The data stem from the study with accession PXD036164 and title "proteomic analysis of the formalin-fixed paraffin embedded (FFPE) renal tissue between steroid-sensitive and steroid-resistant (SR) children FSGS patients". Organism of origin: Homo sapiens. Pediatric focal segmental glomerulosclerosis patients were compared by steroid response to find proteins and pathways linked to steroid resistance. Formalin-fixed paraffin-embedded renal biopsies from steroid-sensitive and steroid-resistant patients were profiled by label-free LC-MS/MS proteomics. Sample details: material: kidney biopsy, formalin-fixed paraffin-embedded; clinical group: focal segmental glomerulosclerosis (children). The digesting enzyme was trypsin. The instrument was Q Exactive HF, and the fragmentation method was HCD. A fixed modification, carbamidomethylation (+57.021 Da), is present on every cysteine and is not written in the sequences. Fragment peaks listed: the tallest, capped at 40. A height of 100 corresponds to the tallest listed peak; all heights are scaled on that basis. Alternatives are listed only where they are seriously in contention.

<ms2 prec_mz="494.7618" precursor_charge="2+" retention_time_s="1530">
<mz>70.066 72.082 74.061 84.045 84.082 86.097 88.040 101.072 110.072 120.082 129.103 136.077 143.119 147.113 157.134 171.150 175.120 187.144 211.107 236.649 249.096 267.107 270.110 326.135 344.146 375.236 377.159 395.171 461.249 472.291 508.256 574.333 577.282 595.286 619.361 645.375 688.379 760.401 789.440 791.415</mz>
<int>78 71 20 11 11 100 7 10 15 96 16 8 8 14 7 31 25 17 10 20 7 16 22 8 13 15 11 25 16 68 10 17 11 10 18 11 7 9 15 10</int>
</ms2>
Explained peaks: 175.12 y1 +R, 461.25 y4 +NAT, 574.33 y5 +L, 645.38 y6 +A, 760.40 y7 +D, 344.15 b3 +(fo)-VTD, 211.11 b2-H2O, 326.14 b3-H2O, 72.08 Imm-V, 74.06 Imm-T, 86.10 Imm-L/I, 88.04 Imm-D
Putative peptide: (fo)-VTDALNATR, 90%
Modifications: formylation on the N-terminus | Calculated mass: 987.4985 Da | Backbone bonds with an ion: 5 of 8 | Organism: Homo sapiens | Neutral mass: 987.509 Da